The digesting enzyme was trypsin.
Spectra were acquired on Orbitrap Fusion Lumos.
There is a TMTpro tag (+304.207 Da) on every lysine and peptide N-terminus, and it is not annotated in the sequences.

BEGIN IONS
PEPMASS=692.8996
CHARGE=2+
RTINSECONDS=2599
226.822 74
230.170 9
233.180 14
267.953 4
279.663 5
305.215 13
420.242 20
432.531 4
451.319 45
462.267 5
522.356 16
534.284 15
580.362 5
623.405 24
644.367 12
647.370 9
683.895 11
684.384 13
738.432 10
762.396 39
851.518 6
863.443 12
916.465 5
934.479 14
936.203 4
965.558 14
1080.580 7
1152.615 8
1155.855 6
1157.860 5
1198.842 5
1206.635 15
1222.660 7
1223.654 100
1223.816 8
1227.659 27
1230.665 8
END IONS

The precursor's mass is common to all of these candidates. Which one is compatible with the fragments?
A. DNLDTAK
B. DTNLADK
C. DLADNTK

The answer is A, DNLDTAK. For the b and y ions, the match counts are 12 for A, 4 for B and 4 for C.

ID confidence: almost certain, 99%
What each peak is:
m/z 451.32: y1+
m/z 522.36: y2+
m/z 623.41: y3+
m/z 738.43: y4+
m/z 851.52: y5+
m/z 965.56: y6+
m/z 420.24: b1+
m/z 534.28: b2+
m/z 647.37: b3+
m/z 762.40: b4+
m/z 863.44: b5+
m/z 934.48: b6+
m/z 916.47: b6-H2O+
m/z 683.90: p-H2O++
m/z 684.38: p-NH3++
m/z 305.22: intact tag